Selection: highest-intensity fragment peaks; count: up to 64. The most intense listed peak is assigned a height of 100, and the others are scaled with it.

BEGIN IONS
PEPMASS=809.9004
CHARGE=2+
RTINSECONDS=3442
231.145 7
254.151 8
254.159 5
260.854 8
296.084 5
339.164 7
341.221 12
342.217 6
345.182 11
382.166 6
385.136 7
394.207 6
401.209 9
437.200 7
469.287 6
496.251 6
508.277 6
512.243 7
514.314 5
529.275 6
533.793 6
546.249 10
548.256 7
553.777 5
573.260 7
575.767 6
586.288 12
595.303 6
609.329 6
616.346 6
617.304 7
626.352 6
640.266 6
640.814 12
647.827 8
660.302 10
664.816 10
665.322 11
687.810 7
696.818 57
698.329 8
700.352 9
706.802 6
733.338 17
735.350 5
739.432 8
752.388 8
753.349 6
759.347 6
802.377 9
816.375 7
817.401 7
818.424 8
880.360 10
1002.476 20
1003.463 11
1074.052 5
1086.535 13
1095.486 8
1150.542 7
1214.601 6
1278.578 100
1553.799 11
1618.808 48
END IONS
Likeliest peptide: LINPSTLM(ox)M(ox)GQEPR (high, 99%)
Modifications: oxidation on M8 and oxidation on M9 | Calculated mass: 1617.7855 Da | Precursor error: +0.5 ppm | Species: Schizosaccharomyces pombe
Identified fragments: 254.159 [y2-H2O] | 341.221 [b3] | 401.209 [y3] | 508.277 [b5-NH3] | 512.243 [y4-NH3] | 529.275 [y4] | 586.288 [y5] | 609.329 [b6-NH3] | 626.352 [b6] | 664.816 [y12-CH4SO²⁺] | 665.322 [y12-CH4SO²⁺ 13C] | 687.810 [y12-H2O²⁺] | 696.818 [y12²⁺] | 733.338 [y6] | 739.432 [b7] | 753.349 [y13²⁺] | 880.360 [y7] | 1278.578 [y11]

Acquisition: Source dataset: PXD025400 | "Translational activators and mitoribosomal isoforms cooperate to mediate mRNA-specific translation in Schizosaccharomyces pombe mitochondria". Taxonomy: Schizosaccharomyces pombe 927. Peptides were generated by digestion with trypsin. The data come from timsTOF Pro.